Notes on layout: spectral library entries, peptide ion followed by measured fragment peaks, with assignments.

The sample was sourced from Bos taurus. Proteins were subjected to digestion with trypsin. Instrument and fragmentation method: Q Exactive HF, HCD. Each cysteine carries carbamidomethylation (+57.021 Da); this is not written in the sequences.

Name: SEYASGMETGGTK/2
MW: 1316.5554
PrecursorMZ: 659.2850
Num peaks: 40
110.071 34
129.102 48 y1-H2O
136.075 54 immonium Y
147.112 20 y1
155.081 13
158.092 13
171.077 26
175.119 100
189.087 57 a2
195.088 16
207.113 22
217.081 78 b2
226.121 16
244.168 28
262.142 12
288.203 44
372.174 16
380.145 26 b3
417.247 23
430.271 12
463.248 22 y5
592.296 18 y6
618.324 17
640.376 21
641.362 53
642.336 28
650.807 15
723.332 13 y7
731.410 14
780.353 41 y8
860.463 17
867.385 95 y9
920.440 15
938.422 63 y10
974.487 39
1059.573 16
1101.493 33 y11
1102.511 16
1162.566 14
1180.500 21
Match probability: 99%

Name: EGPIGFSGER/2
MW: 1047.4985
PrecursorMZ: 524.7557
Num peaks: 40
120.081 5 immonium F
127.087 37
155.081 79
169.096 6
175.119 22 y1
183.149 48
187.071 5 b2
198.123 7
208.107 16
211.143 10
212.102 13
226.118 26
238.118 7
240.170 5
255.145 12
266.113 19 b3-H2O
268.165 8
283.140 26
303.177 7
325.187 6
351.202 23
383.731 18
412.242 7
431.723 6 y8^2
448.211 14 y4
465.281 9
493.274 7
496.287 11
499.297 33
507.284 6
539.292 5
556.318 99
595.280 16 y5
652.301 100 y6
669.400 25
765.386 20 y7
766.455 97
806.452 5
823.475 99
894.512 81
Match probability: 99%

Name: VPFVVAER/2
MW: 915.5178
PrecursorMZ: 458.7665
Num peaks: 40
110.071 68
120.081 27 immonium F
129.102 20
130.086 16
136.075 12
147.113 30
157.134 15
171.113 11
173.128 16
175.119 28 y1
185.131 17
185.165 100
207.112 13
212.094 10
213.159 36
215.141 12
217.134 15
228.133 14
229.118 35
234.144 38
244.166 22
245.128 13
246.146 38
248.114 14
266.125 15
305.182 19
328.187 13
436.222 11
474.270 13 y4
516.243 14
555.322 19 y5-H2O
573.335 22 y5
580.778 11
619.323 17
637.324 11
654.346 15
674.381 11
720.404 23 y6
807.393 11
894.422 22
Match probability: 99%